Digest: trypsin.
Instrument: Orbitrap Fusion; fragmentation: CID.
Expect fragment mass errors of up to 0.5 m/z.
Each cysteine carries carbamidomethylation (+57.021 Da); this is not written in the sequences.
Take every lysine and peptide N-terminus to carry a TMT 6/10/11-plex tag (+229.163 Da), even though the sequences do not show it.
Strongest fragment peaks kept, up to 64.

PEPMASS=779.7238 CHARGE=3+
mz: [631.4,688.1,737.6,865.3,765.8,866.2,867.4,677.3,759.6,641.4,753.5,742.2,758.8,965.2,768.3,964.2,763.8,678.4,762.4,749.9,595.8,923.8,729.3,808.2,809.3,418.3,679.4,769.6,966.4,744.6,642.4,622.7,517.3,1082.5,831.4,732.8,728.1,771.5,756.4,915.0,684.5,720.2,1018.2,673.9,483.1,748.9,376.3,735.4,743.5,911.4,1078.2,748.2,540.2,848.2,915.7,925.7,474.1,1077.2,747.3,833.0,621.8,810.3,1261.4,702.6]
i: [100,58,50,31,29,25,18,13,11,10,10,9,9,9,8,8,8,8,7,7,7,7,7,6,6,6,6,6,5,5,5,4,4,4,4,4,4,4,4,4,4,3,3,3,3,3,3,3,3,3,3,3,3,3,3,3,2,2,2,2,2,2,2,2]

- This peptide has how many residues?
  A total of 19 residues.

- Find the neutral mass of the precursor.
  2336.150 Da, which is the difference m/z − 1.00728 multiplied by 3.

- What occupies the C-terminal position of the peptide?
  Arginine, R.

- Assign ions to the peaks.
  [(517.3, "y4+"), (641.4, "b4+"), (642.4, "b4+ M+1"), (677.3, "y5+"), (742.2, "b5+"), (765.8, "b13++"), (808.2, "y6+"), (865.3, "y7+"), (964.2, "y8+")]

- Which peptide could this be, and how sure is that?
  GQLITGM[+15.9949]DQALVGMCVNER (secure, 99%)

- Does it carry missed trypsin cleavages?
  No missed cleavages.

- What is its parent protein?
  Peptidyl-prolyl cis-trans isomerase FKBP9 (FKBP9, O95302), residues 88 to 106.